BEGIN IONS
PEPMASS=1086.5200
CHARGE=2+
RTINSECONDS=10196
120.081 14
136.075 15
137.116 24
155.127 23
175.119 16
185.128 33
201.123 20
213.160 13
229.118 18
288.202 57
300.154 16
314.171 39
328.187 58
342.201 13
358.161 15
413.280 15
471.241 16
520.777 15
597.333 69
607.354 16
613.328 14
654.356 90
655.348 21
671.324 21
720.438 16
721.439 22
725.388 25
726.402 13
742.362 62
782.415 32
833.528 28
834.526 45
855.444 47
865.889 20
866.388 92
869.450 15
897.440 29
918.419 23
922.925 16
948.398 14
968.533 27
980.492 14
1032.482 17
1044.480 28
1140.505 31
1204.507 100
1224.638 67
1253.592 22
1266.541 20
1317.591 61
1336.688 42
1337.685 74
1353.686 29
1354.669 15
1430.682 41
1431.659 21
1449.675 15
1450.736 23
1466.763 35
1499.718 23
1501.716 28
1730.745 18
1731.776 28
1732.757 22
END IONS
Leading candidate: ALEVEEALLC[Carbamidomethyl]M[Oxidation]DGAGPPDLR
Est. probability: 0.99
Modifications: carbamidomethylation on C10 and oxidation on M11 | Calculated monoisotopic mass: 2171.0239 Da | Precursor mass error: +0.7 ppm | Protein match: Thymidine phosphorylase (TYMP, P19971) | Location: 284-303 | Taxon: Homo sapiens | Observed mass: 2171.025 Da | Order not shown by the fragments: A1-L2, V4-E6, P16-D18
Peak annotations: y1+ 175.119, b2+ 185.128, internal-EV-CO 201.123, internal-EV 229.118, y2+ 288.202, b3+ 314.171, internal-LEV 342.201, internal-EVE 358.161, internal-LEVE 471.241, y5+ 597.333, y6+ 654.356, b6+ 671.324, y7+ 725.388, b7+ 742.362, y8+ 782.415, b8+ 855.444, y9+ 897.440, b9+ 968.533, y10+ 1044.480, y11-CH4SO+ 1140.505, y11+ 1204.507, y12-CH4SO+ 1253.592, y12+ 1317.591, y13+ 1430.682, y14+ 1501.716

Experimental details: This one is from Homo sapiens. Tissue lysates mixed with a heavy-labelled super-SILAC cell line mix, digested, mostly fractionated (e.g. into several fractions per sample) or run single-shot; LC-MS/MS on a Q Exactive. Fragmentation was carried out by HCD.